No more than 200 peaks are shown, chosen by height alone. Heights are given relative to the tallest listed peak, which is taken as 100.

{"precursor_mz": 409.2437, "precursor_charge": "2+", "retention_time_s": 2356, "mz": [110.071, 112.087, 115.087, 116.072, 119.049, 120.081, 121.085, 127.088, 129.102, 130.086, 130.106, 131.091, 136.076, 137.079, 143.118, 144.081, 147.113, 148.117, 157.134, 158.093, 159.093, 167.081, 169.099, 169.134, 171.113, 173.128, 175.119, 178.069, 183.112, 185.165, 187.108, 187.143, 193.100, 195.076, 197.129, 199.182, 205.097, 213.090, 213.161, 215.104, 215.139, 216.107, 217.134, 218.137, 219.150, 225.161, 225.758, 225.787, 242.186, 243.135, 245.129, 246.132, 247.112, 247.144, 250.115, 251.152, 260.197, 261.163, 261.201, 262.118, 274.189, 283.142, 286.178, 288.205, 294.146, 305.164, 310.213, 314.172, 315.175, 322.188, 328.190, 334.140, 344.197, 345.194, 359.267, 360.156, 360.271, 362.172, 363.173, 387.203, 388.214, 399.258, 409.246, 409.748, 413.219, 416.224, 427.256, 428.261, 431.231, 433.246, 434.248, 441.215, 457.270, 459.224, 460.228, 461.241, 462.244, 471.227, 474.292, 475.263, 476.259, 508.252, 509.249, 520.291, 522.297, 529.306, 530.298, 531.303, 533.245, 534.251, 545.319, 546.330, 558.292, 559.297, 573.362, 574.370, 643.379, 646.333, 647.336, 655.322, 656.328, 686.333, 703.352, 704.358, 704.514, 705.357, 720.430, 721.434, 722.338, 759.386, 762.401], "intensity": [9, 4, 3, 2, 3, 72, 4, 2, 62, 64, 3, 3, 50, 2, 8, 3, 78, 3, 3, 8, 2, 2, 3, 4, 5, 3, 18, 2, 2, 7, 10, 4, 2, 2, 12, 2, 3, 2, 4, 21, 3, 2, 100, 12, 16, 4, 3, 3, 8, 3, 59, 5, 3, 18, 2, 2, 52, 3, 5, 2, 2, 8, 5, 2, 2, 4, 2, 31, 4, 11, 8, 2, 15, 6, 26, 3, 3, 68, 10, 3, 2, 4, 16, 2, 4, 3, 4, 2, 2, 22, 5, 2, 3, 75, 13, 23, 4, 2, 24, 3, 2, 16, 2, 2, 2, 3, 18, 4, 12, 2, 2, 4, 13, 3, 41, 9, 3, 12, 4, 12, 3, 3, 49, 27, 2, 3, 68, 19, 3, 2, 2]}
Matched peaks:
147.11 y1+
260.20 y2+
359.27 y3+
474.29 y4+
573.36 y5+
720.43 y6+
245.13 b2+
344.20 b3+
459.22 b4+
558.29 b5+
129.10 y1-H2O+
130.09 y1-NH3+
242.19 y2-H2O+
457.27 y4-NH3+
441.22 b4-H2O+
217.13 a2+
431.23 a4+
530.30 a5+
409.25 parent++
185.17 internal VL-CO
187.11 internal VD-CO
213.16 internal VL
215.10 internal VD
219.15 internal FV-CO
247.14 internal FV
314.17 internal VDV
328.19 internal DVL
362.17 internal FVD
427.26 internal VDVL
461.24 internal FVDV
120.08 F immonium
121.09 F immonium isotope
130.11 y1-H2O+ isotope
131.09 y1-NH3+ isotope
148.12 y1+ isotope
216.11 internal VD isotope
218.14 a2+ isotope
246.13 b2+ isotope
261.20 y2+ isotope
315.18 internal VDV isotope
360.27 y3+ isotope
363.17 internal FVD isotope
409.75 parent++ isotope
428.26 internal VDVL isotope
460.23 b4+ isotope
462.24 internal FVDV isotope
531.30 a5+ isotope
559.30 b5+ isotope
574.37 y5+ isotope
721.43 y6+ isotope
Candidate: PFVDVLK, 99%
PTMs: none
Theoretical neutral mass: 816.4745 Da
Mass error: -2.1 ppm
Explained intensity: 71%
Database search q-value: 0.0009
Observed mass: 816.473 Da

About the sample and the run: Digested with trypsin. Ion dissociation was performed by HCD.